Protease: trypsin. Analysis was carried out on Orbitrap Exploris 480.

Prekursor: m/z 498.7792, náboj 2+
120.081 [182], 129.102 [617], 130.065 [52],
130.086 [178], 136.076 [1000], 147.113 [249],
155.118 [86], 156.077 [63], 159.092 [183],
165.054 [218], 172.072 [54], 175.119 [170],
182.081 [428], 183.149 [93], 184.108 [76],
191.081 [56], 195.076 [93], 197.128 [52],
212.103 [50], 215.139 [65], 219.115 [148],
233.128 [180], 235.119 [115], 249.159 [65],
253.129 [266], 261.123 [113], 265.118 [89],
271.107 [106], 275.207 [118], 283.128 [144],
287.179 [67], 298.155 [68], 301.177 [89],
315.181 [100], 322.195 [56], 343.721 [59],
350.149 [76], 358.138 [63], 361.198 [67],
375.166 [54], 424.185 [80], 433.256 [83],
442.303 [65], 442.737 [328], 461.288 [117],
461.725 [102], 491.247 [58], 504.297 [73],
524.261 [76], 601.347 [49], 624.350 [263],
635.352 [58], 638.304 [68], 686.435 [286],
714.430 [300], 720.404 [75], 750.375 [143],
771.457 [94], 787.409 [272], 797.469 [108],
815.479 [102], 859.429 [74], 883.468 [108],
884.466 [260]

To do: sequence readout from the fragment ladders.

The precursor, m/z 498.7792 with charge state 2+, has neutral mass 995.544 Da.

y series, read from the C-terminus, beginning at water plus a proton (19.018):
y1 182.081: +163.063 = Y
y2 283.128: +101.047 = T
y? 720.404: +437.276 = an open gap
y? 883.468: +163.064 = Y
Last y ion to MH+: 113.08 = L/I

b series (read from the N-terminus; start 1.007, a proton):
b? 433.256: +432.249 = an open gap
b? 504.297: +71.041 = A
b? 601.347: +97.050 = P
b? 714.430: +113.083 = L/I
b? 815.479: +101.049 = T
Between the last b ion and the whole peptide (MH+ - H2O): 163.06 = Y

Across the two ladders, b 433.256 to the complement of y 720.404: 156.10 = R

IYRAPLTY, calculated mass 995.544 Da, is the peptide that was matched. The ladders do not distinguish L from I.

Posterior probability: 99%
Annotation:
mz,ion
136.076,immonium Y
182.081,y1
249.159,a2
265.118,y2-18
283.128,y2
301.177,b5^2
433.256,b3
504.297,b4
601.347,b5
686.435,a6
714.430,b6
720.404,y6
797.469,b7-18
815.479,b7
883.468,y7